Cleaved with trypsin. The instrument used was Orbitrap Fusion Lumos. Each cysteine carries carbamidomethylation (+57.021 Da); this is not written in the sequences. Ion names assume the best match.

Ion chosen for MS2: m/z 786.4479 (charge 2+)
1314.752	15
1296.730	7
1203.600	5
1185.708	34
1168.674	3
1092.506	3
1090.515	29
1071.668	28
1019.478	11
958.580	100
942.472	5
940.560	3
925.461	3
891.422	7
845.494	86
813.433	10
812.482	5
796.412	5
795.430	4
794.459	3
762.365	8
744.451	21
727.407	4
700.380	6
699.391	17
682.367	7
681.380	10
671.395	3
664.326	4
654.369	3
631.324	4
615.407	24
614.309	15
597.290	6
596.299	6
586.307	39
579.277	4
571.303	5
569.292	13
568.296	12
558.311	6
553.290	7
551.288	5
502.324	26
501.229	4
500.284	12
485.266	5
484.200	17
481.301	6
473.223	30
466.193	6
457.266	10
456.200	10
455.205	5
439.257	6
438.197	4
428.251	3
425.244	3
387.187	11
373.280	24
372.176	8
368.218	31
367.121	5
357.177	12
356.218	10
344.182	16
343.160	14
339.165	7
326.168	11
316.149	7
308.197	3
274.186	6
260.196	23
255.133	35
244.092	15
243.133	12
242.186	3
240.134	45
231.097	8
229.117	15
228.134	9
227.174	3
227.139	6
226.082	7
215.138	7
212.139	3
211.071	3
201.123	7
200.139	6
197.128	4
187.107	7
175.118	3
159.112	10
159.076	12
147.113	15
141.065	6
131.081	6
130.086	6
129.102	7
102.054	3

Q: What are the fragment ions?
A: 147.11 y1 +K, 260.20 y2 +L, 373.28 y3 +I, 502.32 y4 +E, 615.41 y5 +I, 744.45 y6 +E, 845.49 y7 +T, 958.58 y8 +L, 1071.67 y9 +L, 1185.71 y10 +N, 1314.75 y11 +E, 159.08 b2 +AS, 387.19 b4 +VE, 501.23 b5 +N, 614.31 b6 +L, 129.10 y1-H2O, 130.09 y1-NH3, 242.19 y2-H2O, 940.56 y8-H2O, 1168.67 y10-NH3, 1296.73 y11-H2O, 141.07 b2-H2O, 240.13 b3-H2O, 484.20 b5-NH3, 596.30 b6-H2O, 597.29 b6-NH3, 131.08 a2, 159.11 internal SV-CO, 187.11 internal SV, 197.13 internal LT-H2O, 200.14 internal NL-CO, 201.12 internal VE-CO, 215.14 internal LT, 226.08 internal EN-H2O, 227.17 internal LL, 228.13 internal NL, 229.12 internal VE, 231.10 internal TE, 243.13 internal EI, 244.09 internal EN, 316.15 internal SVE, 326.17 internal LTE-H2O, 339.17 internal ENL-H2O, 343.16 internal VEN, 344.18 internal LTE, 356.22 internal IEI, 357.18 internal ENL, 372.18 internal EIE, 457.27 internal LLTE, 473.22 internal TEIE, 102.05 immonium E

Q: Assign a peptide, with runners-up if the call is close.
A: ASVENLLTEIEILK
Est. probability: 99%

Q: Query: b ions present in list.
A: b2, b4, b5 and b6.

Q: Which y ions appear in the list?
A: y1, y2, y3, y4, y5, y6, y7, y8, y9, y10 and y11.

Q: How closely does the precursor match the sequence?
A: By calculation the m/z is 786.4482, which means an error of -0.3 ppm.

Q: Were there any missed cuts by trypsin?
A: None present.